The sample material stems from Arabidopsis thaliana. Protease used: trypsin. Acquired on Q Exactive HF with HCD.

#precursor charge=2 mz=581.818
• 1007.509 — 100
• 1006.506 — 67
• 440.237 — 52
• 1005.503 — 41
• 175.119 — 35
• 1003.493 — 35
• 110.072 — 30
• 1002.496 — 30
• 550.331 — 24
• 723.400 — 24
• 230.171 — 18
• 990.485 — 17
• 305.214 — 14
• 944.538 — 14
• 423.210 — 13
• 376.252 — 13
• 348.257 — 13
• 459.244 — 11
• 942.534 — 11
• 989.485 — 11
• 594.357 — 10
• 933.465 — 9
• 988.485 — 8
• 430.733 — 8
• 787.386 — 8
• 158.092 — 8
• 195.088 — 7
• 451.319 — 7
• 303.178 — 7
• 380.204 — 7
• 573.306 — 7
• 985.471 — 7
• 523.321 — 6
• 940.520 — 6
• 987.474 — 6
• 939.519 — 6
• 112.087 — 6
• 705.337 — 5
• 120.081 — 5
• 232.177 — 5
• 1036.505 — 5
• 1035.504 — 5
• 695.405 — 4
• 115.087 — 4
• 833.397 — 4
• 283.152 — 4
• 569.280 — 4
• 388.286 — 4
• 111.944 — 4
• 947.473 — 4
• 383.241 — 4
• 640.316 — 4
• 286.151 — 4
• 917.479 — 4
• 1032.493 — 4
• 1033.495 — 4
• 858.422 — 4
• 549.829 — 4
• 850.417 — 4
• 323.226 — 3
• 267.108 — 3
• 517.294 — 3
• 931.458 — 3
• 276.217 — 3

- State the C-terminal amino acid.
  Arginine (R)

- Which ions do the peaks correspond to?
  175.119  y1 +R
303.178  y3 +GA
440.237  y4 +H
569.280  y5 +E
640.316  y6 +A
787.386  y7 +F
376.252  b1 +[+304.2071]-A
523.321  b2 +F
594.357  b3 +A
723.400  b4 +E
430.733  b5++ +H
917.479  b6 +G
459.244  b6++
158.092  y1-NH3
286.151  y3-NH3
423.210  y4-NH3
348.257  a1
695.405  a4
573.306  precursor-NH3++
110.072  immonium H
112.087  immonium R-NH3
120.081  immonium F
305.214  tag ion

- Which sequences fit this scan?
  [+304.2071]-AFAEHGAR - confident, 99%